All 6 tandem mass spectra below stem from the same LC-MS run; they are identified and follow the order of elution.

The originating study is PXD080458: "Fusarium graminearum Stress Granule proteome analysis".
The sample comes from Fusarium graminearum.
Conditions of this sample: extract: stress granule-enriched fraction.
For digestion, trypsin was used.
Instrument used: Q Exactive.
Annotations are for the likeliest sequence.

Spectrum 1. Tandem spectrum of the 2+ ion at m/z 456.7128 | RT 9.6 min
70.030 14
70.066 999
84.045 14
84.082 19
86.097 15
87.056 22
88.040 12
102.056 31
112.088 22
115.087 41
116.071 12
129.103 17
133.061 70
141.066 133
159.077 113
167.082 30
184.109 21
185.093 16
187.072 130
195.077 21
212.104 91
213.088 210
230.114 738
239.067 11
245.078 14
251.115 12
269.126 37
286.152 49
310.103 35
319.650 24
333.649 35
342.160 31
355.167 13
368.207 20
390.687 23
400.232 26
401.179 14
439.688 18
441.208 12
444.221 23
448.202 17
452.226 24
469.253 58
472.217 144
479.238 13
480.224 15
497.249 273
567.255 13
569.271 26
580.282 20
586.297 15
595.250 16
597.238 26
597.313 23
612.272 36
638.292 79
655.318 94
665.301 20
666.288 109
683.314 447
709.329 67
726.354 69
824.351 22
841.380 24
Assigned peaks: 70.066 immonium P; 84.045 immonium E-H2O; 87.056 immonium N; 88.040 immonium D; 102.056 immonium E; 112.088 immonium R-NH3; 133.061 y1; 159.077 a2; 187.072 b2; 212.104 y2-H2O; 213.088 y2-NH3; 230.114 y2; 245.078 internal DE; 286.152 internal ER; 333.649 b6-NH3^2; 342.160 b6^2; 355.167 y6-NH3^2; 368.207 internal RPN; 390.687 b7^2; 401.179 internal DER; 441.208 y4; 444.221 a4; 448.202 parent-NH3^2; 472.217 b4; 497.249 internal ERPN; 569.271 b5; 580.282 y5-NH3; 597.313 y5; 655.318 a6; 665.301 b6-H2O; 666.288 b6-NH3; 683.314 b6; 709.329 y6-NH3; 726.354 y6; 824.351 y7-NH3; 841.380 y7
Sequences that fit:
1. ADERPNPN	0.99
Bond coverage: 7 of 7
Protein match: Thioredoxin reductase (FUG_LOCUS258036, A0A4E9DI83)
Residues: 381-388

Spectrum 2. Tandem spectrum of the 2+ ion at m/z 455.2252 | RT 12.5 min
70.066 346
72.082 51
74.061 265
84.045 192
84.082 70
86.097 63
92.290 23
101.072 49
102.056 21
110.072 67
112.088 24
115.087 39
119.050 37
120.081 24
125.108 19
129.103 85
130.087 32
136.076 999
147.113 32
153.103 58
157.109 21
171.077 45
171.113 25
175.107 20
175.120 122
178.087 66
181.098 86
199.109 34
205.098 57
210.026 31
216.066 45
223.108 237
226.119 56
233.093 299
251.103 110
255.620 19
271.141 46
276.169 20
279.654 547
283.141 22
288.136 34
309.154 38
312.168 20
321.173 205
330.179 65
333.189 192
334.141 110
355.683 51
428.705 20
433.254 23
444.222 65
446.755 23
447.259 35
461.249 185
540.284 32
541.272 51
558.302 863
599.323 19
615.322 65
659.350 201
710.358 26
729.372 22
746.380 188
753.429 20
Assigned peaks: 70.066 immonium P; 74.061 immonium T; 84.045 immonium Q-NH3; 101.072 immonium Q; 112.088 immonium R-NH3; 136.076 immonium Y; 157.109 y1-H2O; 171.113 internal TP-CO; 175.120 y1; 181.098 internal TP-H2O; 199.109 internal TP; 223.108 a2; 226.119 internal PQ; 233.093 b2-H2O; 251.103 b2; 271.141 y5-NH3^2; 276.169 y2; 279.654 y5^2; 283.141 internal PQG; 321.173 y6-H2O^2; 330.179 y6^2; 333.189 y3; 334.141 b3-H2O; 444.222 y4-NH3; 461.249 y4; 541.272 y5-NH3; 558.302 y5; 659.350 y6; 746.380 y7
Sequences that fit:
1. YSTPQGTR	0.99
Bond coverage: 7 of 7
Protein match: Tyrosinase copper-binding domain-containing protein (FUG_LOCUS187963, A0A2H3FCN1)
Residues: 331-338

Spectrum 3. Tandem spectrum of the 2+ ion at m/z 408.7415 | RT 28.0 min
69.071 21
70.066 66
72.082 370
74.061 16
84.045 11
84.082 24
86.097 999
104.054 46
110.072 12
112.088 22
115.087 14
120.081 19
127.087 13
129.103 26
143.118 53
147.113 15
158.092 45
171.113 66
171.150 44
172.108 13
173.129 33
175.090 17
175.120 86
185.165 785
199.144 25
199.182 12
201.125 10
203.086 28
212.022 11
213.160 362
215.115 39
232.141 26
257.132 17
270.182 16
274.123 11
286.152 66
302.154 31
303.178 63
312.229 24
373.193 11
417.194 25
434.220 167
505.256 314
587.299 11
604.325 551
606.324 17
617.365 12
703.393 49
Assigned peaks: 72.082 immonium V; 86.097 immonium L/I; 104.054 immonium M; 112.088 immonium R-NH3; 143.118 internal VA-CO; 158.092 y1-NH3; 171.113 internal VA; 171.150 internal VV-CO; 175.090 internal AM-CO; 175.120 y1; 185.165 a2; 199.144 internal VV; 203.086 internal AM; 213.160 b2; 215.115 y2-NH3; 232.141 y2; 270.182 internal VVA; 274.123 internal AMA; 286.152 y3-NH3; 302.154 internal VAM; 303.178 y3; 312.229 b3; 373.193 internal VAMA; 417.194 y4-NH3; 434.220 y4; 505.256 y5; 587.299 y6-NH3; 604.325 y6; 703.393 y7
Sequences that fit:
1. IVVAMAGR	0.99
Bond coverage: 7 of 7
Protein match: Mitotic checkpoint protein BUB3 (FUG_LOCUS356206, A0A2H3FGJ2)
Residues: 156-163

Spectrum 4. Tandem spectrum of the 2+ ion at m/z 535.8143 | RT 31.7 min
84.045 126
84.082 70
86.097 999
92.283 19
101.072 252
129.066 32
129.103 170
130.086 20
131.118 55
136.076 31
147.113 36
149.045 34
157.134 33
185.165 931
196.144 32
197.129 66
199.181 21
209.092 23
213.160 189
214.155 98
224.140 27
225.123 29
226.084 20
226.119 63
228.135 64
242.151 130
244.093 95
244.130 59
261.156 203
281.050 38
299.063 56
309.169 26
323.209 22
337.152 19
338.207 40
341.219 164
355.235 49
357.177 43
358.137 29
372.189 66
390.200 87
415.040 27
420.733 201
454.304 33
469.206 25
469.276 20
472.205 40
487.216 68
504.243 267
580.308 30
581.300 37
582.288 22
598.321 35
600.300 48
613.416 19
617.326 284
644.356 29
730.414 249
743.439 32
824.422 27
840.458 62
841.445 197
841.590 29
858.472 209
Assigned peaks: 84.045 immonium E-H2O; 84.082 immonium K-NH3; 86.097 immonium L/I; 101.072 immonium Q; 129.103 y1-H2O; 130.086 y1-NH3; 147.113 y1; 185.165 a2; 213.160 b2; 214.155 internal IQ-CO; 226.084 internal NE-H2O; 228.135 internal IN; 242.151 internal IQ; 244.093 internal NE; 244.130 y2-NH3; 261.156 y2; 309.169 y5^2; 323.209 b3-H2O; 341.219 b3; 355.235 internal IQI; 357.177 internal INE; 358.137 internal NEN; 372.189 y3-H2O; 390.200 y3; 420.733 y7-H2O^2; 454.304 b4; 469.276 internal QIIN; 487.216 y4-NH3; 504.243 y4; 600.300 y5-NH3; 617.326 y5; 730.414 y6; 840.458 y7-H2O; 841.445 y7-NH3; 858.472 y7
Sequences that fit:
1. VIQIINENK	0.99
Bond coverage: 7 of 8
Protein match: YEATS domain-containing protein (FUG_LOCUS133133, A0A4E9D6L7)
Residues: 176-184

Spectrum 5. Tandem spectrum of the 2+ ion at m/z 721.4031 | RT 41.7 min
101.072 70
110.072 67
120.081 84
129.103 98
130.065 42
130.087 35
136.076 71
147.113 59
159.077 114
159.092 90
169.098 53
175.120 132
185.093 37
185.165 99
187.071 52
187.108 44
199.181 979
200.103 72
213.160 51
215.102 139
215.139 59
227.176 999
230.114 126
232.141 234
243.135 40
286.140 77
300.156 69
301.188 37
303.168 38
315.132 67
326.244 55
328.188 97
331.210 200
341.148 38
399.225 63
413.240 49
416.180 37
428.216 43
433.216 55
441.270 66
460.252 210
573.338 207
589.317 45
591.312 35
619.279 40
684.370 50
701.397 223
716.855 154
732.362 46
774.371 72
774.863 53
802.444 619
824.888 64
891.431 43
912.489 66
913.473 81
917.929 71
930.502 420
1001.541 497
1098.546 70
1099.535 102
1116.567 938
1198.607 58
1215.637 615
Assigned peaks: 101.072 immonium Q; 159.077 internal DA-CO; 175.120 y1; 185.165 internal LV-CO; 187.071 internal DA; 187.108 internal VD-CO; 199.181 a2; 200.103 internal AQ; 213.160 internal LV; 215.102 internal VD; 215.139 internal LE-CO; 227.176 b2; 230.114 internal QT; 232.141 y2; 243.135 internal LE; 286.140 internal VDA; 315.132 internal DAQ; 326.244 b3; 328.188 internal LVD; 331.210 y3; 399.225 internal LVDA; 416.180 internal DAQT; 441.270 b4; 460.252 y4; 573.338 y5; 684.370 y6-NH3; 701.397 y6; 802.444 y7; 912.489 y8-H2O; 913.473 y8-NH3; 930.502 y8; 1001.541 y9; 1099.535 y10-NH3; 1116.567 y10; 1198.607 y11-NH3; 1215.637 y11
Sequences that fit:
1. LLVDAQTQLEVGR	0.99
Bond coverage: 11 of 12
Protein match: Uncharacterized protein (FUG_LOCUS257747, A0A2H3G442)
Residues: 18-30

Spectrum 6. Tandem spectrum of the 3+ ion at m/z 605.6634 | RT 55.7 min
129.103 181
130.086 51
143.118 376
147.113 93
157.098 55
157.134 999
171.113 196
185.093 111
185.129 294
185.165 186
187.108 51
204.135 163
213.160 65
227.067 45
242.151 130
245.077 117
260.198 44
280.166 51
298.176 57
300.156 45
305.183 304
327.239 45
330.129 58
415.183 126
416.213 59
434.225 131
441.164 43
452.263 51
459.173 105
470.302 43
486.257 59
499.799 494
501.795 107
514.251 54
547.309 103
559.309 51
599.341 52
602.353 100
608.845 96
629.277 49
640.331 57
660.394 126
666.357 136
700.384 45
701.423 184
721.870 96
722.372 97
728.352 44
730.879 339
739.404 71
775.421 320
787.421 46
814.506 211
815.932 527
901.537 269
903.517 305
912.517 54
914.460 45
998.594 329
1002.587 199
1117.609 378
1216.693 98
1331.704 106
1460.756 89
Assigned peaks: 129.103 y1-H2O; 130.086 y1-NH3; 143.118 internal LG-CO; 147.113 y1; 157.134 a2; 171.113 internal LG; 185.129 b2; 187.108 y2-NH3; 204.135 y2; 227.067 internal ED-H2O; 242.151 b3; 245.077 internal ED; 300.156 internal GIE; 305.183 y3; 330.129 internal DVD; 415.183 internal GIED; 416.213 y4-H2O; 434.225 y4; 452.263 y8^2; 459.173 internal EDVD; 501.795 y9^2; 547.309 y5; 559.309 y10^2; 608.845 y11^2; 660.394 y6; 666.357 y12^2; 721.870 y13-H2O^2; 722.372 y13-NH3^2; 730.879 y13^2; 775.421 y7; 787.421 y14^2; 815.932 y15^2; 903.517 y8; 1002.587 y9; 1117.609 y10; 1331.704 y12; 1460.756 y13
Sequences that fit:
1. ALGIEDVDVKDLLETGK	0.99
Bond coverage: 15 of 16
Protein match: Large ribosomal subunit protein uL4m (FUG_LOCUS237197, A0A4U9ELW6)
Residues: 264-280
Probably co-isolated: VLPSIVNEVLK/2 at m/z 605.87, with 213.160 b2; 260.198 y2; 602.353 y5; 701.423 y6; 814.506 y7; 901.537 y8; 998.594 y9